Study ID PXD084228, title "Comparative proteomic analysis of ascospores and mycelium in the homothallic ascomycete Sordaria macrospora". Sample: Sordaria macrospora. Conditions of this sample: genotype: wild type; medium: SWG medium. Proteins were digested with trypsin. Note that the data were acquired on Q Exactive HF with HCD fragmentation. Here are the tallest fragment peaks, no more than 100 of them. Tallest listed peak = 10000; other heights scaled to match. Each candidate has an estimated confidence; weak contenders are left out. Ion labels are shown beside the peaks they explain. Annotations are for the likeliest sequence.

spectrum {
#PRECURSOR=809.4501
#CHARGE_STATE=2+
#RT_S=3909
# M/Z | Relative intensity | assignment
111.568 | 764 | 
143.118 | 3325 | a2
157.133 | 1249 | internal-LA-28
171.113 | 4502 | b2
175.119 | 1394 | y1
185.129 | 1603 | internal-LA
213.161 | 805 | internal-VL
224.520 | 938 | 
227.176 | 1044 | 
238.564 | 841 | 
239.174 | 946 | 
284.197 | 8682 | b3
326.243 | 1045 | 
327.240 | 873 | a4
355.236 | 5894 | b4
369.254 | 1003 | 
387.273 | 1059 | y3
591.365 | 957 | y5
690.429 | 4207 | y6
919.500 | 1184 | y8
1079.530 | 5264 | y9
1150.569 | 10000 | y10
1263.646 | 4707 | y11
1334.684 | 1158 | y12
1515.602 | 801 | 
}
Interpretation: AVLAIAC(cam)NDVGFLVR
Confidence: probable
Modified residues: carbamidomethylation on C7 | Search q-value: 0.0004 | Organism: Sordaria macrospora | Neutral mass: 1616.886 Da | Stretches of unproven order: A1-V2, N8-D9, G11-F12, L13-V14